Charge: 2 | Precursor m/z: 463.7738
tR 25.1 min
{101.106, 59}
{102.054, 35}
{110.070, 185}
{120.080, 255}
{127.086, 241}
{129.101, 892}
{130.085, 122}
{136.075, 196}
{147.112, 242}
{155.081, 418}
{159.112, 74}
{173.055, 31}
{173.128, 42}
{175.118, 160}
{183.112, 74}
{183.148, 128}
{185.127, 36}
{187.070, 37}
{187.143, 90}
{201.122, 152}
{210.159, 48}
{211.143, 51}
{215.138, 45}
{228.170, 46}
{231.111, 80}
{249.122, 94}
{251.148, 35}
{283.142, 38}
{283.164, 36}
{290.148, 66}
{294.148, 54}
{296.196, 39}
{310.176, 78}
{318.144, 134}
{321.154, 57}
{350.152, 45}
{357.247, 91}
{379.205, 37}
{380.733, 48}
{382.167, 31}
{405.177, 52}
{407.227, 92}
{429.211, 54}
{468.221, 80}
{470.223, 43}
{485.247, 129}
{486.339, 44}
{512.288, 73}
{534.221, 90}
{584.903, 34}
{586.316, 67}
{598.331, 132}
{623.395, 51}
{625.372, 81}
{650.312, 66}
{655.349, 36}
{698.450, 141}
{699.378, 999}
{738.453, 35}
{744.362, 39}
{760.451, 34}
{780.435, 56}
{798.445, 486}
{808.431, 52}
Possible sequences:
- KVTIFYR [0.99]
Chemical formula: C45H71N11O10
Calculated monoisotopic mass: 925.5385 Da
Cleavages seen: 5 of 6
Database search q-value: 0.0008
From protein: DUF4272 domain-containing protein (Fjoh_4073, A5FCI8)
Location: 49-55
Observed mass: 925.533 Da
Matched peaks:
m/z 699.378: y5+
m/z 798.445: y6+
m/z 120.080: imm F
m/z 136.075: imm Y
m/z 175.118: y1+
m/z 598.331: y4+
m/z 485.247: y3+
m/z 468.221: y3-NH3+
m/z 101.106: a1+
m/z 321.154: y2-NH3+
m/z 780.435: y6-H2O+
m/z 211.143: b2-NH3+
m/z 210.159: b2-H2O+
m/z 228.170: b2+

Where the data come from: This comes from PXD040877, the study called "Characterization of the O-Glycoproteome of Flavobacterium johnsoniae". Taxon: Flavobacterium johnsoniae UW101. Sample conditions: strain: UW101; material: soluble fraction; extract: SDS-PAGE gel bands, trypsin digest. Protease: trypsin. Data acquired on Orbitrap Fusion Lumos.